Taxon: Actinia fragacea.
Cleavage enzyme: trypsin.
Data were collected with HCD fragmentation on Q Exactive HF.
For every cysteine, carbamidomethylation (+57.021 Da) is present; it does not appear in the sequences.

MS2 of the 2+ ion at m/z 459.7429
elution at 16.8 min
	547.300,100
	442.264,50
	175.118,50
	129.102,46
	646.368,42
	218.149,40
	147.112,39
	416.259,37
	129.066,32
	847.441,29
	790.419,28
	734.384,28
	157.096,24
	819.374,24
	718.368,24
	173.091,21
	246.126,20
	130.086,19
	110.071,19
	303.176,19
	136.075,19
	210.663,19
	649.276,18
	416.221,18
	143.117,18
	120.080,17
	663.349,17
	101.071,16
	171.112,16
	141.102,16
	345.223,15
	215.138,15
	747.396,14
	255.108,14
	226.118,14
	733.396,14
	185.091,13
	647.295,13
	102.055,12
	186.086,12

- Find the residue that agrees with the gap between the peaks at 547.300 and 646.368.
  The observed gap, 99.068, agrees with the residue mass of valine (V), 99.068.

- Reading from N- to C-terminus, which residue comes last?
  Arginine, i.e. R.

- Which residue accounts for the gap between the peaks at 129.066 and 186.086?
  The two peaks differ by 57.020; this matches glycine (G), residue mass 57.021.

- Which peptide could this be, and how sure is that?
  AGGSVMIQR - 99%

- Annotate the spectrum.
  - 175.12: y1
- 303.18: y2
- 416.26: y3
- 547.30: y4
- 646.37: y5
- 733.40: y6
- 790.42: y7
- 847.44: y8
- 129.07: b2
- 186.09: b3
- 255.11: b4-H2O
- 101.07: a2

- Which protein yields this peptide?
  Protein phosphatase 1B-like (LOC116297018, A0A6P8HZY8, Actinia tenebrosa), residues 182 to 190.

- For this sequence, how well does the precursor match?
  Computed m/z 459.7449, giving -4.4 ppm error.

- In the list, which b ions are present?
  b2 and b3.